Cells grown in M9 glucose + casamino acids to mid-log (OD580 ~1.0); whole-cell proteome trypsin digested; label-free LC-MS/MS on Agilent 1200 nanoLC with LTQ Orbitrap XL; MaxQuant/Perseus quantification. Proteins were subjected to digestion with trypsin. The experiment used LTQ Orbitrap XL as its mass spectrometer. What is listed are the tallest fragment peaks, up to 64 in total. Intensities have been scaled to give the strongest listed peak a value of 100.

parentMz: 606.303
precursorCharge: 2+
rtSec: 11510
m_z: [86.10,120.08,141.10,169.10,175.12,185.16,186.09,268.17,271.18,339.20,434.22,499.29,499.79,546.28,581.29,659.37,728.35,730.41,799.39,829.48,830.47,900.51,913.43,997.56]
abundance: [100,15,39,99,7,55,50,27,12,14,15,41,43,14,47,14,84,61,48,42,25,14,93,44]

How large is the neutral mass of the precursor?
1210.591 Da [(m/z − 1.00728) × 2].

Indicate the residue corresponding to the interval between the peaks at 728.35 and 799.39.
The difference is 71.04, which corresponds to alanine (A), residue mass 71.04.

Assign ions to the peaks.
y(1) +R 175.12
y(4) +AMG 434.22
y(5) +F 581.29
y(6) +F 728.35
y(7) +A 799.39
y(8) +N 913.43
b(3) +GGA 186.09
Imm-L/I 86.10
Imm-F 120.08

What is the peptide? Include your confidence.
  GGALNAFFAMGR, probability 0.99
Likely interfering peptide: VLPAVAILEER (2+), giving y(4) 546.28, y(5) 659.37, y(6) 730.41, y(9) 997.56